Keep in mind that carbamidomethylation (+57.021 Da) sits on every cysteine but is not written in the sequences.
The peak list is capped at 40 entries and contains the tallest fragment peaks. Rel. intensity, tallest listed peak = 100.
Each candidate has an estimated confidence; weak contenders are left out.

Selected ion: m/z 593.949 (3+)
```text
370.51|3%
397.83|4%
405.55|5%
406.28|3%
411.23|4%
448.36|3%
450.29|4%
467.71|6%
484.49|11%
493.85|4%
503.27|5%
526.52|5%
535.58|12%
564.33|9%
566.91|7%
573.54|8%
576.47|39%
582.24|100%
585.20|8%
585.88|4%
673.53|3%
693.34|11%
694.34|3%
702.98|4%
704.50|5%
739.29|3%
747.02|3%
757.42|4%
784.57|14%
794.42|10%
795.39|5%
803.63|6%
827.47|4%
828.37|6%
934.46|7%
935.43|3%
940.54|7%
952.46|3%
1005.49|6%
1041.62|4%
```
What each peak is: 564.33 is y4, 693.34 is y5 +E, 794.42 is y6 +T, 952.46 is y8 +GT, 585.20 is b5, 757.42 is b7 +AT, 828.37 is b8 +A, 493.85 is b10²⁺ +GT, 673.53 is b13²⁺ +TEE, 747.02 is b14²⁺ +M(+15.99), 934.46 is y8-H2O, 1005.49 is y9-H2O, 784.57 is y14-H2O²⁺, 535.58 is b11-H2O²⁺ or b11-NH3²⁺, 694.34 is y5 isotope, 795.39 is y6 isotope
Likeliest peptide: GHYLNATAGTTEEM(+15.99)LR
Confidence: confident, 99%
Mods: oxidation on M14
Observed mass: 1778.825 Da
Order not fixed by the main ion series: G1-N5, A6-T7, G9-T10, L15-R16

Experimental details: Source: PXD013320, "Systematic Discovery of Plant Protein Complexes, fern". The biological material was derived from Ceratopteris richardii. Proteins were digested with trypsin. The instrument in this experiment was Orbitrap Fusion. Fragments were measured at unit resolution, so match them within 0.5 m/z.